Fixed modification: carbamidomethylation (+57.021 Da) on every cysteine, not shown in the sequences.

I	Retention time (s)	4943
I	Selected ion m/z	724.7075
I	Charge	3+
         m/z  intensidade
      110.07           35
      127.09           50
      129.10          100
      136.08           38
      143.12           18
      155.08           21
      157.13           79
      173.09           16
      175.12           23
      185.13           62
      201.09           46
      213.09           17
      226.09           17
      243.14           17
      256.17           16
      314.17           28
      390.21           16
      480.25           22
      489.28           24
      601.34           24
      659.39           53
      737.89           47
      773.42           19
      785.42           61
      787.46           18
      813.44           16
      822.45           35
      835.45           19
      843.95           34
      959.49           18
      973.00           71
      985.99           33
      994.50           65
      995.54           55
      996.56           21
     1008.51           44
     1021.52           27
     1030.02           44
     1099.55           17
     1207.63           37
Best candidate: LAADDFRLK(carb)YENELYLR, 0.35
Measured neutral mass: 2171.101 Da
Fragment ions:
| m/z | ion |
|---|---|
| 136.08 | Imm-Y |
| 157.13 | a2 |
| 175.12 | y1 |
| 185.13 | b2 |
| 256.17 | b3 |
| 835.45 | y12-NH3²⁺ |
| 843.95 | y12²⁺ |
| 985.99 | y15-NH3²⁺ |
| 994.50 | y15²⁺ |
| 1021.52 | y16-NH3²⁺ |
| 1030.02 | y16²⁺ |
| 1099.55 | y8 |

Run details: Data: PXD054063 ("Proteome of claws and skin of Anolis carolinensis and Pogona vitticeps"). The study covers Anolis carolinensis and Pogona vitticeps. Tissue lysed in urea/thiourea/CHAPSO/DTT at 70 °C, homogenized, reduced, alkylated, SP3 bead cleanup, trypsin/LysC digestion, SPE; nano-LC Ultimate 3000 with Orbitrap Exploris 480 and FAIMS. Recorded for this sample: material: back skin. Digestion: trypsin. Recorded with HCD fragmentation (instrument: Orbitrap Exploris 480).